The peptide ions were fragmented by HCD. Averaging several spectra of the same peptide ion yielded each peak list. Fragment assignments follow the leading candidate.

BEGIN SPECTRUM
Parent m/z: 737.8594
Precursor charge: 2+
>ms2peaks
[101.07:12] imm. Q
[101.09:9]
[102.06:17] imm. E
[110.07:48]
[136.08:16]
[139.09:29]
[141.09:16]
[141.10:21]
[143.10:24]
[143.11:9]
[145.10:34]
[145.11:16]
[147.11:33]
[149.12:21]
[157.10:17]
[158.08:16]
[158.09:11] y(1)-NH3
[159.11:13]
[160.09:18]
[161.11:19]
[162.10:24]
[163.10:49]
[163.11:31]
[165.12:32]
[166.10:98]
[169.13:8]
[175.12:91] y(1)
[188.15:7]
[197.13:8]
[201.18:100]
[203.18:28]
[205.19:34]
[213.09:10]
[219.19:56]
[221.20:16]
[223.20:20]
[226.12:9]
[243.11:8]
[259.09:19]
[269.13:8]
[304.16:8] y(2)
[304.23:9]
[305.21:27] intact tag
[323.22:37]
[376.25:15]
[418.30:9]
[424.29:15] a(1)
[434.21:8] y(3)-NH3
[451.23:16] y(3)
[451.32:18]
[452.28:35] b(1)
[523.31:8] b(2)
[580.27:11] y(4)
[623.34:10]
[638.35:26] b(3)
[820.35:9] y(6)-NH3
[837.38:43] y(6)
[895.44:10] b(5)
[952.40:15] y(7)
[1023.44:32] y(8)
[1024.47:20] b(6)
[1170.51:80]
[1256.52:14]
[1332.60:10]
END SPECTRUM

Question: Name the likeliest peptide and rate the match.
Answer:
  [+304.2054]-FADQEEFER [confident]

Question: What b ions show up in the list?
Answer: b1, b2, b3, b5 and b6.

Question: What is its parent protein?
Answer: Ribonucleoside-diphosphate reductase 1 subunit alpha (nrdA, P00452), residues 369 to 377.